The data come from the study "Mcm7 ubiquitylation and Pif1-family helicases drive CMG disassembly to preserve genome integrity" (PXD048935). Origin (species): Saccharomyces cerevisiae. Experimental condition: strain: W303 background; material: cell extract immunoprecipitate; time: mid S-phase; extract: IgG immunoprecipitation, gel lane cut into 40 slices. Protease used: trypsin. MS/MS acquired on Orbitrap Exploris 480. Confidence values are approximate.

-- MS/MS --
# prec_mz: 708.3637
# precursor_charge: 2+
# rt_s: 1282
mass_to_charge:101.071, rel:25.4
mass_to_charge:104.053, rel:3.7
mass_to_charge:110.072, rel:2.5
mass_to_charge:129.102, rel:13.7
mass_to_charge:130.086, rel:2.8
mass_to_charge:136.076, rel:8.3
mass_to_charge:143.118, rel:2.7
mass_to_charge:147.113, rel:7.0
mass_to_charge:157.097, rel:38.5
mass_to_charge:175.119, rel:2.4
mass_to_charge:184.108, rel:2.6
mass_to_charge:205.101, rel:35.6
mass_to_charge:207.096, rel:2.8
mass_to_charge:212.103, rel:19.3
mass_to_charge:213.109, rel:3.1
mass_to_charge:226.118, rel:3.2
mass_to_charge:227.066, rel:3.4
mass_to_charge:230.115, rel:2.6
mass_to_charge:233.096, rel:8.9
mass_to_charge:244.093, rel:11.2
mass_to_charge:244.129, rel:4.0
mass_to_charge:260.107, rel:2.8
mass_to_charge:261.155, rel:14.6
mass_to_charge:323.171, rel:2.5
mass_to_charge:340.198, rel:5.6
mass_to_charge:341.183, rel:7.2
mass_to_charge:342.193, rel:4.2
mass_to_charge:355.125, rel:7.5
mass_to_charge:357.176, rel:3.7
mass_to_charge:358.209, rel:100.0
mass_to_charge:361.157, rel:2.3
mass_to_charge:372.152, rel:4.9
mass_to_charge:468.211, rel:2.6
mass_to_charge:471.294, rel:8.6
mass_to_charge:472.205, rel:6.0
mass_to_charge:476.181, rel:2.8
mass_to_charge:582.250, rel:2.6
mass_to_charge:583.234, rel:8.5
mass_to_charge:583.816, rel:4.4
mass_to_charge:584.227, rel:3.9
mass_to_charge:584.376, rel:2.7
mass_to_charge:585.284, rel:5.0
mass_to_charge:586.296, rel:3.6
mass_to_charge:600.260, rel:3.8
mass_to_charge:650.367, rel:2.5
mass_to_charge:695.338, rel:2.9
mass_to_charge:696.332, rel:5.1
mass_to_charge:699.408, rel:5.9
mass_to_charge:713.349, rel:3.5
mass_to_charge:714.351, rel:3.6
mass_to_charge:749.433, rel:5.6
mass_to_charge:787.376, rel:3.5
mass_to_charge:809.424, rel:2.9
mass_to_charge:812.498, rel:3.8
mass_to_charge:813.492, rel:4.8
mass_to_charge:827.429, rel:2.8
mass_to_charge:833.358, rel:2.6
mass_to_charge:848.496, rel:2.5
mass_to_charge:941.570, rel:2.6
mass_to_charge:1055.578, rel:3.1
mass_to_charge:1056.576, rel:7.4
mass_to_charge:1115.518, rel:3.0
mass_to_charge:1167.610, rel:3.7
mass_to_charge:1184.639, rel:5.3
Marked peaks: y3+ at 358.209; a2+ at 205.101; Q immonium at 101.071; int. PN at 212.103; y2+ at 261.155; y1-H2O+ at 129.102; int. QD at 244.093; b2+ at 233.096; y4+ at 471.294; y3-NH3+ at 341.183; y1+ at 147.113; int. DQLD at 472.205; y6+ at 699.408; y3-H2O+ at 340.198; int. QDQ at 372.152; y10-NH3++ at 583.816; y2-NH3+ at 244.129; y7+ at 812.498; M immonium at 104.053; int. DQL at 357.176; int. PN isotope at 213.109; y9+ at 1055.578; int. MQ at 260.107; y1-NH3+ at 130.086; b4+ at 476.181; y5+ at 584.376; int. PN-CO at 184.108; b3+ at 361.157
Top candidate: TMQDQLDLIPNK 0.99
Modified residues: none
Formula: C60H102N16O21S
Intensity explained: 64%
Bond coverage: 10 of 11
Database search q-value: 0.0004
Protein: DNA topoisomerase 1 (TOP1, P04786)
Residues: 524-535
Protein's organism: Saccharomyces cerevisiae
Neutral mass: 1414.713 Da
Probably mixed in: RPVM[+15.9949]SEAVNDYVVQAYIR [z=3] - y1+ at 175.119; y5+ at 650.367; y6+ at 749.433; b7+ at 787.376; y7+ at 848.496; b10+ at 1115.518